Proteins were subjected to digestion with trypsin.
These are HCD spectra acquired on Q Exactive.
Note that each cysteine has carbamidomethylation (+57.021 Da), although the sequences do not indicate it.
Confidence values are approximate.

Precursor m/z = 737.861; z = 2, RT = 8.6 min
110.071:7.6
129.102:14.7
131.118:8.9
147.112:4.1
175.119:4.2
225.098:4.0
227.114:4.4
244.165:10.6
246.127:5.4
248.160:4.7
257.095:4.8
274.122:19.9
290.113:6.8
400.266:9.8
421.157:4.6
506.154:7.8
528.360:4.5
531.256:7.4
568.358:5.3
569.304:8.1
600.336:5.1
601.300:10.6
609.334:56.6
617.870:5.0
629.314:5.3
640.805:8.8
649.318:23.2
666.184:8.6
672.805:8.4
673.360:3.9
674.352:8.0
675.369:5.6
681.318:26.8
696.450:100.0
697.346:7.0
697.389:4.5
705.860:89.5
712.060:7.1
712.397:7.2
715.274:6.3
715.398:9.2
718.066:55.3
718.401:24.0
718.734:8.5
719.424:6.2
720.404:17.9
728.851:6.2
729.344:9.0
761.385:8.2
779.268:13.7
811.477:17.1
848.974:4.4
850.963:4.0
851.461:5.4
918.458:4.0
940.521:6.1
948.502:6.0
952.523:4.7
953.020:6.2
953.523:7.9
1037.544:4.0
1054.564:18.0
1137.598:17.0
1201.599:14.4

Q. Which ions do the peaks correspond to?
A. 147.11 -> y1 +K | 244.17 -> y2 +P | 400.27 -> y3 +R | 528.36 -> y4 +K | 696.45 -> y6 +PA | 811.48 -> y7 +D | 940.52 -> y8 +E | 1054.56 -> y9 +N | 1201.60 -> y10 +M[Oxidation] | 601.30 -> y10++ | 681.32 -> y11++ +C | 274.12 -> b2 +IC | 421.16 -> b3 +M[Oxidation] | 779.27 -> b6 +NED | 129.10 -> y1-H2O | 1037.54 -> y9-NH3 | 1137.60 -> y10-CH4SO | 569.30 -> y10-CH4SO++ | 649.32 -> y11-CH4SO++ | 672.81 -> y11-NH3++ | 715.27 -> b6-CH4SO | 246.13 -> a2 | 705.86 -> precursor-CH4SO++ | 728.85 -> precursor-H2O++ | 729.34 -> precursor-NH3++ | 506.15 -> internal M[Oxidation]NED

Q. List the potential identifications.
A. ICM[Oxidation]NEDPAKRPK 0.99